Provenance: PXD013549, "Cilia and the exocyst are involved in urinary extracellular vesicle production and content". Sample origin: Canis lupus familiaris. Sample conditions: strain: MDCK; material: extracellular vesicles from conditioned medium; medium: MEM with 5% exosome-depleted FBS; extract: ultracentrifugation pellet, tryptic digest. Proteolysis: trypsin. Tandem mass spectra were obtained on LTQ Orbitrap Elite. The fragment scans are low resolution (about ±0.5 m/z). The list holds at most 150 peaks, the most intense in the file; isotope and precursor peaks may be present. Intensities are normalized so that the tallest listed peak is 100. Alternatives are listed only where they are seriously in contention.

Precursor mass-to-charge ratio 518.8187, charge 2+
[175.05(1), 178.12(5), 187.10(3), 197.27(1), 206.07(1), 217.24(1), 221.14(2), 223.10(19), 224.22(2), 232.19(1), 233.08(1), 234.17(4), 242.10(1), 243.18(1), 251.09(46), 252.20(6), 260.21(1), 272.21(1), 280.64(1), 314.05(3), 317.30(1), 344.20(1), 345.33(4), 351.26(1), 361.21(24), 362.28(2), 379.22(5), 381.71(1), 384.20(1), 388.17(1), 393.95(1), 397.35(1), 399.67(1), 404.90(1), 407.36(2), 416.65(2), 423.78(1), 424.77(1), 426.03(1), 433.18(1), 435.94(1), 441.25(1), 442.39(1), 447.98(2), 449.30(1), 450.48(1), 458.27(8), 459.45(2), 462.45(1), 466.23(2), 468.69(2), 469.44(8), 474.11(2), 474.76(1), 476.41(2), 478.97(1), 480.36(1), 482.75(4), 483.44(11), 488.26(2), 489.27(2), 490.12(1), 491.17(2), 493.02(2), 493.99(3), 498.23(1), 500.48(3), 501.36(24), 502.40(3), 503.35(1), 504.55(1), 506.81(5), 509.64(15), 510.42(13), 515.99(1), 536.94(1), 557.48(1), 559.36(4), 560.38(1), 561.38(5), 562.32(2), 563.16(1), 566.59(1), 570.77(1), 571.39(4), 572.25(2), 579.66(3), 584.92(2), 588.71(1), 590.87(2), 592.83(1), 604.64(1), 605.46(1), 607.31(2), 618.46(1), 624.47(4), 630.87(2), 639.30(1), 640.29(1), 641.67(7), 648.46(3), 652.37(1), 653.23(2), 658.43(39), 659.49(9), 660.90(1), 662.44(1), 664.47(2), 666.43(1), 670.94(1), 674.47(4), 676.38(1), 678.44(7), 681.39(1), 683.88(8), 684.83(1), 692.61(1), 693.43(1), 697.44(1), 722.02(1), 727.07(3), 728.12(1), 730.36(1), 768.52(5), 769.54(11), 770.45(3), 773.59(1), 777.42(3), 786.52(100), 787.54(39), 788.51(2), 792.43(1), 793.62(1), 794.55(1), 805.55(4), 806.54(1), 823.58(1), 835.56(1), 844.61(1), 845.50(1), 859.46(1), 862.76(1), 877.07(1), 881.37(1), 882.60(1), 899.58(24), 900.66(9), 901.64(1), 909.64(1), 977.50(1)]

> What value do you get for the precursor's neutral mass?
The neutral mass is 1035.623 Da, from (m/z − 1.00728) × 2.

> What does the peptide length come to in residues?
Number of residues: 9.

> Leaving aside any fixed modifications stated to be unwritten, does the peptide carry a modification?
None.

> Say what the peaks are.
ion	m/z
y3	345.33
y4	458.27
y5	571.39
y6	658.43
y7	786.52
y8	899.58
b2	251.09
b3	379.22
b7	805.55
y7-H2O	768.52
y7-NH3	769.54
b3-H2O	361.21
b5-H2O	561.38
b6-H2O	674.47
a2	223.10
a6	664.47
precursor-H2O++	509.64
y4 isotope	459.45
y6 isotope	659.49
y7-NH3 isotope	770.45
y7 isotope	787.54
b7 isotope	806.54
y8 isotope	900.66

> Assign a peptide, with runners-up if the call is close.
HLQSIILGR
P(correct): 0.99
Alternative assignments: -

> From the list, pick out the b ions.
b2, b3 and b7.